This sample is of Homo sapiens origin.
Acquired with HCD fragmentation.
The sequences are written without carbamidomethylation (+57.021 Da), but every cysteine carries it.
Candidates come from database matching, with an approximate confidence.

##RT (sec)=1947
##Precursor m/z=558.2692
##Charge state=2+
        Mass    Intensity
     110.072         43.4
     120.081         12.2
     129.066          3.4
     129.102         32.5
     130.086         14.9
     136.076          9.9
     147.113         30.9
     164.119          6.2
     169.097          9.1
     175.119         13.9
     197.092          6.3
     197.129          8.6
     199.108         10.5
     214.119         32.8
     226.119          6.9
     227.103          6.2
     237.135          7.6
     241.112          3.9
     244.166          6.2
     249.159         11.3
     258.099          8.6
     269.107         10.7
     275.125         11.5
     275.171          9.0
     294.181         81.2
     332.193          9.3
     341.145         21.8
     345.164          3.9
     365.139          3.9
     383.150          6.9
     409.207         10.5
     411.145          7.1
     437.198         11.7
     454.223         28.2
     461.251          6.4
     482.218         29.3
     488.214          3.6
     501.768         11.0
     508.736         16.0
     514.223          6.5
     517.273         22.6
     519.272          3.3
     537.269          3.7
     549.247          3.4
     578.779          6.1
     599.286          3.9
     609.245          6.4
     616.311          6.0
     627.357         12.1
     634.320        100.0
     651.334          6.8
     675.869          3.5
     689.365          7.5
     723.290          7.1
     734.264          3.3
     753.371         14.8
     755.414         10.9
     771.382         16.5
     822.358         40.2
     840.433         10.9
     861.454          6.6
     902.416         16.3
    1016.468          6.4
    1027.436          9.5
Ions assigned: 147.113 is y1, 294.181 is y2, 409.207 is y3, 537.269 is y4, 634.320 is y5, 771.382 is y6, 902.416 is y7, 1016.468 is y8, 508.736 is y8++, 214.119 is b2, 345.164 is b3, 482.218 is b4, 822.358 is b7, 129.102 is y1-H2O, 130.086 is y1-NH3, 616.311 is y5-H2O, 753.371 is y6-H2O, 197.092 is b2-NH3, 454.223 is a4, 226.119 is int PQ, 241.112 is int MH-CO, 269.107 is int MH, 341.145 is int PQD, 383.150 is int NMH, 488.214 is int PQDF, 110.072 is H immonium, 120.081 is F immonium
Peptide: VNMHPQDFK (confidence 99%)
Molecular formula: C49H74N14O14S | Calculated monoisotopic mass: 1114.5230 Da | Protein: Dimethyladenosine transferase 2, mitochondrial (TFB2M, Q9H5Q4) | Protein positions: 363-371 | Organism: Homo sapiens